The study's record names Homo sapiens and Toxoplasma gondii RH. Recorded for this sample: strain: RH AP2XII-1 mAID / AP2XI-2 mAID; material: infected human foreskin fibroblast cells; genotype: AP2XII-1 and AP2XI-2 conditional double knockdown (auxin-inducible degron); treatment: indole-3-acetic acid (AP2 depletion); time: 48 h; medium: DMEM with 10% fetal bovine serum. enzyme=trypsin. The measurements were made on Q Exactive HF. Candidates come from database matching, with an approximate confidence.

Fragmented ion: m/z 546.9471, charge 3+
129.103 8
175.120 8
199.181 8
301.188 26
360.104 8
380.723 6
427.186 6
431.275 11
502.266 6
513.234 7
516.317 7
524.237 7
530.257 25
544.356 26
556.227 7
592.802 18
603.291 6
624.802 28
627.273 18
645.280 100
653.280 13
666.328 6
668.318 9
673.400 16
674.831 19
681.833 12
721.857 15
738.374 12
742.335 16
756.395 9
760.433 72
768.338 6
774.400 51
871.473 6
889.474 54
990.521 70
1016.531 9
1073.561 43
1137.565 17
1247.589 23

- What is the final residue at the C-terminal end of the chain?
  Arginine, i.e. R.

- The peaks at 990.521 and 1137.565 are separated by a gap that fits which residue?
  The step is 147.044; methionine (M) with oxidation has residue mass 147.035 and matches it.

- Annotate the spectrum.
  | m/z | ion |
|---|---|
| 175.12 | y1+ +R |
| 431.28 | y3+ +QK |
| 544.36 | y4+ +L |
| 673.40 | y5+ +E |
| 760.43 | y6+ +S |
| 380.72 | y6++ |
| 889.47 | y7+ +E |
| 990.52 | y8+ +T |
| 1137.57 | y9+ +M(ox) |
| 502.27 | b4+ |
| 871.47 | y7-H2O+ |
| 1073.56 | y9-CH4SO+ |
| 1247.59 | y10-H2O+ |
| 624.80 | y10-NH3++ |
| 199.18 | a2+ |

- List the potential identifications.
  LLM(ox)QM(ox)TESELQKR - secure
Likely interfering peptide: KTNADDPPVDDELEESKPGK, charge 4, m/z 546.76; its peaks: y3+ 301.19, y5+ 516.32, b5+ 530.26, b7+ 742.34, y7+ 774.40, y9+ 1016.53